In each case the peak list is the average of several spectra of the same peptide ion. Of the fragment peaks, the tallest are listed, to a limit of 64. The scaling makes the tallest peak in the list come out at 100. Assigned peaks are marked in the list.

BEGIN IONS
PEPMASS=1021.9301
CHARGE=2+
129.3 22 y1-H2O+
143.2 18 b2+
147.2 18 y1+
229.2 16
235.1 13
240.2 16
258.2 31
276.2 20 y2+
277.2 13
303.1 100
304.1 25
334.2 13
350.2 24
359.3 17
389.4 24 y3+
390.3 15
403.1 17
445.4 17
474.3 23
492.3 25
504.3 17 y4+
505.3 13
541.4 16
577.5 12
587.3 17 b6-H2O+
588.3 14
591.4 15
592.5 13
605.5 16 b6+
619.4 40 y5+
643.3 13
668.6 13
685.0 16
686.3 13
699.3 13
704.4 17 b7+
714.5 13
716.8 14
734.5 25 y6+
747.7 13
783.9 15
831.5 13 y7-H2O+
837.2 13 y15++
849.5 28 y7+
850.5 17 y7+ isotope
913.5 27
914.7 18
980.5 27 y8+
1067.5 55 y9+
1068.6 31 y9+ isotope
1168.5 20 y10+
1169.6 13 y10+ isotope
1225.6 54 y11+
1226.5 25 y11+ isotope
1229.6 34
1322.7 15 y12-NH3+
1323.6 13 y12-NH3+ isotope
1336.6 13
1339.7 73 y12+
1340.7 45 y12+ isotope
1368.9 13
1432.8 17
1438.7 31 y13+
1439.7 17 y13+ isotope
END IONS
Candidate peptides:
1. AAIDSM(+15.99)VNGTSMDDDDIEK | secure
Mods: oxidation on M6
Molecular formula: C80H131N21O37S2
Matched intensity: 51%

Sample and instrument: In terms of species, the sample is from Zea mays. Fragmentation | HCD. Fragment masses are of low resolution, good to about 0.5 m/z.